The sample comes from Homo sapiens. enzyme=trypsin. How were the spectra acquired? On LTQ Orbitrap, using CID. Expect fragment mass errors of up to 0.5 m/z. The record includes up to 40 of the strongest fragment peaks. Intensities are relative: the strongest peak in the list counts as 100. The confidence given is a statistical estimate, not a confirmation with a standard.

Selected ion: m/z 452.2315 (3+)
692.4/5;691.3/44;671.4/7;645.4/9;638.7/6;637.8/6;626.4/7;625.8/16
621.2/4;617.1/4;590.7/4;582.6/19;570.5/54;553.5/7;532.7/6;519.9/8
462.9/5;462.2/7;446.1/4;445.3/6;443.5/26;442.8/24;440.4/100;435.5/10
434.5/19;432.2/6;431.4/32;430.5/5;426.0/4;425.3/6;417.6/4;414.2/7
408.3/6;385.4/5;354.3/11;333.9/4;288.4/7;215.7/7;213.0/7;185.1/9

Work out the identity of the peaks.
288.4 is y2+, 425.3 is y3+, 553.5 is y4+, 333.9 is y5++, 519.9 is y8++, 570.5 is y9++, 432.2 is b4+

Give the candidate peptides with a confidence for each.
1) NTTDQELQHIR - 99%

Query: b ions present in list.
b4.

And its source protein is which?
Eukaryotic translation initiation factor 6 (EIF6, P56537), residues 75 to 85.